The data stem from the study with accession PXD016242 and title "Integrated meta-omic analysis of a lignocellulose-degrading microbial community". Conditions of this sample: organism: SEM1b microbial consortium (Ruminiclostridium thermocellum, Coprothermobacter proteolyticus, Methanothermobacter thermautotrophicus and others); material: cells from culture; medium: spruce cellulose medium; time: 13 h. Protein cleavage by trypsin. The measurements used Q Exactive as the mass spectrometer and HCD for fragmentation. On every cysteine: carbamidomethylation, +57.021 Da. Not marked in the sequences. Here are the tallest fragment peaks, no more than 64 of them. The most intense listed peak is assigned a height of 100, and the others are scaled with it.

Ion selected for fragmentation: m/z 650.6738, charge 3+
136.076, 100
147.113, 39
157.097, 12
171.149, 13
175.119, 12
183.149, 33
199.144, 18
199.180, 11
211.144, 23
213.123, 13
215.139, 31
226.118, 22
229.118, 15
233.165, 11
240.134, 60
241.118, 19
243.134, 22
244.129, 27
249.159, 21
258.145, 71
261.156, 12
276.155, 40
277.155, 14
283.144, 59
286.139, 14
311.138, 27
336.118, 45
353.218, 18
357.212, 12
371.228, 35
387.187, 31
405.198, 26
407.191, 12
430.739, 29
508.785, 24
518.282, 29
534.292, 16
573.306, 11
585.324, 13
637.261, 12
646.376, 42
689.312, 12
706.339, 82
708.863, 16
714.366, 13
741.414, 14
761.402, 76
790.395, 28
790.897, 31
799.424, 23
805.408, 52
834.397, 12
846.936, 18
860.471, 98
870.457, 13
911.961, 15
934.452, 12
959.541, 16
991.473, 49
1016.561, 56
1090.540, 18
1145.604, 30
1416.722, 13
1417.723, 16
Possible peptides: {"KEIYGDVEGVVDKIEEK": "99%"}
Molecular formula: C86H140N20O31
Precursor error: +0.1 ppm
Intensity explained: 81%
From protein: D-alanine--D-alanine ligase (ddl, A3DGS7)
Species: Acetivibrio thermocellus
Peak annotations: 136.076 Y immonium | 147.113 y1+ | 157.097 int(GV) | 171.149 int(VV-CO) | 199.144 int(VV) | 215.139 int(EI-CO) | 229.118 int(VE) | 240.134 b2-H2O+ | 241.118 b2-NH3+ | 243.134 int(EI) | 244.129 int(DK) | 249.159 int(IY-CO) | 258.145 b2+ | 276.155 y2+ | 277.155 int(IY) | 286.139 int(VEG) | 336.118 int(YGD) | 353.218 b3-H2O+ | 357.212 int(DKI) | 371.228 b3+ | 387.187 y3-H2O+ | 405.198 y3+ | 430.739 y7++ | 508.785 y9++ | 518.282 y4+ | 534.292 b4+ | 573.306 y10++ | 646.376 y5+ | 689.312 b6-NH3+ | 706.339 b6+ | 708.863 y13++ | 761.402 y6+ | 790.395 y14++ | 790.897 y14++ 13C | 805.408 b7+ | 846.936 y15++ | 860.471 y7+ | 934.452 b8+ | 959.541 y8+ | 991.473 b9+ | 1016.561 y9+ | 1090.540 b10+ | 1145.604 y10+ | 1416.722 y13+ | 1417.723 y13+ 13C